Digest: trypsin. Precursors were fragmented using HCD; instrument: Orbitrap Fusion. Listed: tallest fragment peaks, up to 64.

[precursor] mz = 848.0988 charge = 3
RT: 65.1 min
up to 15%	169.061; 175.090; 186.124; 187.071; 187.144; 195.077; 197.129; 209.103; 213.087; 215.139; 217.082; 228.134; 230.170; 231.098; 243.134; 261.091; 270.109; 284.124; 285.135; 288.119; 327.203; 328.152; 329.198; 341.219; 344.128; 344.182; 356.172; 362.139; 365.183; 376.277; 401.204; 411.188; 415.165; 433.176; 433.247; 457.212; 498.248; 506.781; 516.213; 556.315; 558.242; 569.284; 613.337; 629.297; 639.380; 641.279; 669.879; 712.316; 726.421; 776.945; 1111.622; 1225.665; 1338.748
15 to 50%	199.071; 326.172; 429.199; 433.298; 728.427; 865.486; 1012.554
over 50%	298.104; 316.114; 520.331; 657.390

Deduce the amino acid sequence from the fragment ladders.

The precursor at m/z 848.0988 with charge 3+ has a neutral mass of 2541.275 Da.

From a start of water plus a proton (19.018), the y ions read from the C-terminal end:
y1 376.277: +357.259 = K(+229.16)
y2 433.298: +57.021 = G
y3 520.331: +87.033 = S
y4 657.390: +137.059 = H
y5 728.427: +71.037 = A
y6 865.486: +137.059 = H
y7 1012.554: +147.068 = F
y8 1111.622: +99.068 = V
y9 1225.665: +114.043 = N
y10 1338.748: +113.083 = L/I
Gap from the last y ion to MH+: 1203.53 = a gap of unknown composition

The b series goes from the N-terminus, and its starting value is a proton (1.007):
b ion 187.071: +186.064 = tentatively W, or A + D, or E + G, order unknown
b ion 316.114: +129.043 = E
b ion 429.199: +113.085 = L/I
b ion 558.242: +129.043 = E

The complement of y 1338.748 lies 646.30 from b 558.242: a gap of unknown composition

Reading, N- to C-terminus: <186.064>ELE<646.30>LNVFHAHSGK[TMT6plex] (unresolved stretches are given as masses). L stands for leucine or isoleucine, which have the same mass.

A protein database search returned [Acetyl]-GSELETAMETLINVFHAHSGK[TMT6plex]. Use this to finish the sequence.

The gap of 186.064 is [Acetyl]-GS, calculated 186.064.
The gap of 646.30 is TAMETL, calculated 646.300.
Peptide mass: 2541.274 Da (calculated).

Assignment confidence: confident
Ions assigned: b3-H2O 298.104; y4 657.390; b3 316.114; y3 520.331; y5 728.427; internal SE-H2O 199.071; b4 429.199; y6 865.486; y7 1012.554; y2 433.298; internal LET-H2O 326.172; y9 1225.665; b2-H2O 169.061; internal SE 217.082; internal EL 243.134; internal ET-H2O 213.087; internal MET 362.139; cleaved tag 230.170; internal MET-H2O 344.128; internal ME 261.091; internal TL 215.139; b6-H2O 641.279; b2 187.071; internal HA 209.103; y6^2 433.247; y9^2 613.337; internal FH 285.135; y1 376.277; y7^2 506.781; internal IN 228.134; b5 558.242; b7-H2O 712.316; y8 1111.622; y10^2 669.879; internal FHA 356.172; internal TL-CO 187.144; a3 288.119; internal LET 344.182; y4-H2O 639.380; y10 1338.748; internal ETAM 433.176; b4-H2O 411.188; internal LIN 341.219; y4^2 329.198; internal TL-H2O 197.129; internal ET 231.098; a4 401.204; internal INV 327.203; y11^2 726.421; y12^2 776.945; internal NVFH 498.248; y8^2 556.315